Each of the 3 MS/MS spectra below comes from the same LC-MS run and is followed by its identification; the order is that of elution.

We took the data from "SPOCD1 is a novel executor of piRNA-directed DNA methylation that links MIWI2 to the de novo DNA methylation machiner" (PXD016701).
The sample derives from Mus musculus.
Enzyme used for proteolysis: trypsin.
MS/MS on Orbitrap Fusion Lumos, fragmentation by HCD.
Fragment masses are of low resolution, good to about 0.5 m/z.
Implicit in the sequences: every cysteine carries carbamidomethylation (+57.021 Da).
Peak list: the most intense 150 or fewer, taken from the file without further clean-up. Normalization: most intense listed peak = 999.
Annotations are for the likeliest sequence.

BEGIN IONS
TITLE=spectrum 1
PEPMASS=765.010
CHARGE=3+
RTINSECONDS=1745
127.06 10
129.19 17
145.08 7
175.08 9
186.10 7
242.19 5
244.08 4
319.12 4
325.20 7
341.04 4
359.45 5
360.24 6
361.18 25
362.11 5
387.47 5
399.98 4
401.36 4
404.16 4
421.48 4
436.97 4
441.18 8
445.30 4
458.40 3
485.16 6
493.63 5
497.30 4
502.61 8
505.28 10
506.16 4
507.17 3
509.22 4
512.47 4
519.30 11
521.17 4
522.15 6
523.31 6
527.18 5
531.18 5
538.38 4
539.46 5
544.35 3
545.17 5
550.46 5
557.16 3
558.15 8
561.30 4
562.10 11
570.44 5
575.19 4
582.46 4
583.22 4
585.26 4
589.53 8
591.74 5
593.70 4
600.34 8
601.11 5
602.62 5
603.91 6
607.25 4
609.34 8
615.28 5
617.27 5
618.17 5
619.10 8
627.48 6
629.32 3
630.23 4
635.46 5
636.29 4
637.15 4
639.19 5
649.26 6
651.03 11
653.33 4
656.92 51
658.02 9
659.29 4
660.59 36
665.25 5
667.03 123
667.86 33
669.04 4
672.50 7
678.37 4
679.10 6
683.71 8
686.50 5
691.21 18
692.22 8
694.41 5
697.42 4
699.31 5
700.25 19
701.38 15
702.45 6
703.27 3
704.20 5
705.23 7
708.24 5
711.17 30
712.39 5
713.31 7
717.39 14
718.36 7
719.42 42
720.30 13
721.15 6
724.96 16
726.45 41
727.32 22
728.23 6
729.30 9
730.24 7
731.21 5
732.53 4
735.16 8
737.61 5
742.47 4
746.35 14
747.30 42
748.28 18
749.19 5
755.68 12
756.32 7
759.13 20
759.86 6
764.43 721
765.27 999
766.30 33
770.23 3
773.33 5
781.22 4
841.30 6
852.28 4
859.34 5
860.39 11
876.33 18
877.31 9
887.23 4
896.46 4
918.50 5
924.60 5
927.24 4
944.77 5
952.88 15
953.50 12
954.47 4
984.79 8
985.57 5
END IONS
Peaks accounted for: 519.30 y4+, 691.21 y6+ +GD, 876.33 y8+ +GQ, 660.59 y12++, 717.39 y14++ +GG, 860.39 y17++ +GTQ, 952.88 y20++ +GGA, 726.45 y23+++ +SGK, 445.30 b5+, 129.19 y1-H2O+, 692.22 y6+ isotope, 877.31 y8+ isotope
Sequence: DSGKGGAGTQGGDEAQGQGDDRTK at M+1 - 0.99
Molecular formula: C87H142N32O41

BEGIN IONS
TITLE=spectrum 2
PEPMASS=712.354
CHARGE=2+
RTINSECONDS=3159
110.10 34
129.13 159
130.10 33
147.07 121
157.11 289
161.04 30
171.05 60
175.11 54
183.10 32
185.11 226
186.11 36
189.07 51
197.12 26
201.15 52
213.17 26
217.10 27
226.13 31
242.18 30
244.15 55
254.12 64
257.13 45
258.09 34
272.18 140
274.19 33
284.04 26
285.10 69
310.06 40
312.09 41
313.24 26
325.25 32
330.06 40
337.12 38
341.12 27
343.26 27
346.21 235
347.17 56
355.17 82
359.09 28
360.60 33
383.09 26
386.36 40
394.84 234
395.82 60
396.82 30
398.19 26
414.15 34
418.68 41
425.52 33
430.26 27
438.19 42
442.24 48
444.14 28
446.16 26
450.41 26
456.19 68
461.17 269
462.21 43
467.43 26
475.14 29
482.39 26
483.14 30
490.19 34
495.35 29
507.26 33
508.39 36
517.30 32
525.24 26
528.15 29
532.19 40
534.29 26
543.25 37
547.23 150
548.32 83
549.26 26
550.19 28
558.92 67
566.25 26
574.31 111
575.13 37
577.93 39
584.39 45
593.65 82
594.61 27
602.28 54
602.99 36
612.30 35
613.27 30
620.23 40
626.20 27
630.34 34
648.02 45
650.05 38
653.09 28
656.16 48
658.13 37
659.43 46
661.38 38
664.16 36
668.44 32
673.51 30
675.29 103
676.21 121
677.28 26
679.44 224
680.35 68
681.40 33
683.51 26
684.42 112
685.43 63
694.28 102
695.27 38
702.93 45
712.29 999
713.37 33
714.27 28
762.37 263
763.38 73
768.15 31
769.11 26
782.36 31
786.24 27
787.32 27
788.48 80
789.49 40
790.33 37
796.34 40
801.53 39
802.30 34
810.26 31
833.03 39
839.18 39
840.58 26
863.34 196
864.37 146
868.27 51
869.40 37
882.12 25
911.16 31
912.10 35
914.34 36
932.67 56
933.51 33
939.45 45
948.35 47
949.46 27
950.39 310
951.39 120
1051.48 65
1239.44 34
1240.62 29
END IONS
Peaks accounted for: 175.11 y1+ +R, 346.21 y3+ +GN, 461.17 y4+ +N[Deamidated], 574.31 y5+ +I, 675.29 y6+ +T, 762.37 y7+ +S, 863.34 y8+ +T, 950.39 y9+ +S, 1051.48 y10+ +T, 185.11 b2+ +AL, 272.18 b3+ +S, 444.14 y4-NH3+, 254.12 b3-H2O+, 355.17 b4-H2O+, 456.19 b5-H2O+, 543.25 b6-H2O+, 244.15 a3+, 157.11 a2+ or y1-H2O+, 462.21 y4+ isotope, 575.13 y5+ isotope, 763.38 y7+ isotope, 951.39 y9+ isotope
Sequence: ALSTTSTSTIN[Deamidated]GNR - 0.85; alternatively ALSTTSTSTINGN[Deamidated]R - 0.15
Molecular formula: C56H98N18O25

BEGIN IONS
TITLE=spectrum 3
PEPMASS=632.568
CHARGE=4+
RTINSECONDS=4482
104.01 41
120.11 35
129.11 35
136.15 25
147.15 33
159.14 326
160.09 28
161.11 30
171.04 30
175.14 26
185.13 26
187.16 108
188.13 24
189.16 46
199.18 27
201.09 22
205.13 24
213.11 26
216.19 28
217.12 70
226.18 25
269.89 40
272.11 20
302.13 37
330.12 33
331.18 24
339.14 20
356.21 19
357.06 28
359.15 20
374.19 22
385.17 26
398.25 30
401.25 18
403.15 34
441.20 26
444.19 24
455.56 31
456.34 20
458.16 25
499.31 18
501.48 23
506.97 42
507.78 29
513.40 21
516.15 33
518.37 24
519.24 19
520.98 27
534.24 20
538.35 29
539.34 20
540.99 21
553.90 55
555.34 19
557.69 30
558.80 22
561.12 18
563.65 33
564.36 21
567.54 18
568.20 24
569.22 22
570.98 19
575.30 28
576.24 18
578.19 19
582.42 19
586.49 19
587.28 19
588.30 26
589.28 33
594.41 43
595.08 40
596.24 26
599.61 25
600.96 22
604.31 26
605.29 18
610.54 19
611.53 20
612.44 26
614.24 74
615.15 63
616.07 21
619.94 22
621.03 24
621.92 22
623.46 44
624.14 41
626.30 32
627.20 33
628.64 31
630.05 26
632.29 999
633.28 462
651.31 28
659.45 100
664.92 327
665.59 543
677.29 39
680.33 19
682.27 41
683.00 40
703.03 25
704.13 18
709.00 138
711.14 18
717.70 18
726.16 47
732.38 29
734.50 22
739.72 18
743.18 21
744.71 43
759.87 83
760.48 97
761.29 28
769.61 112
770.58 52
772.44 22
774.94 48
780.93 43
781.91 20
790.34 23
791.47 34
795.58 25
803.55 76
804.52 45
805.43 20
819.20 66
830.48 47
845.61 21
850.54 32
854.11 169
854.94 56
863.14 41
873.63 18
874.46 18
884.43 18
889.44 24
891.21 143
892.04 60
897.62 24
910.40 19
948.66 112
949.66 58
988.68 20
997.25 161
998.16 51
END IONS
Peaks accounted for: 175.14 y1+ +R, 401.25 y3+ +LL, 538.35 y4+ +H, 795.58 y6+ +EK, 726.16 y12++, 769.61 y13++ +S, 819.20 y14++ +V, 891.21 y16++ +GS, 948.66 y17++ +D, 997.25 y18++ +P, 664.92 y18+++, 709.00 y19+++ +M, 187.16 b2+ +SV, 302.13 b3+ +D, 403.15 b4+ +T, 534.24 b5+ +M, 803.55 b8+ +PDG, 760.48 y13-H2O++, 159.14 a2+, 659.45 y18-H2O+++ or y18-NH3+++, 104.01 immonium M, 804.52 b8+ isotope
Sequence: SVDTMPDGSVSSPLKDDEKHLLR at M+1 - 0.99
Molecular formula: C106H176N30O39S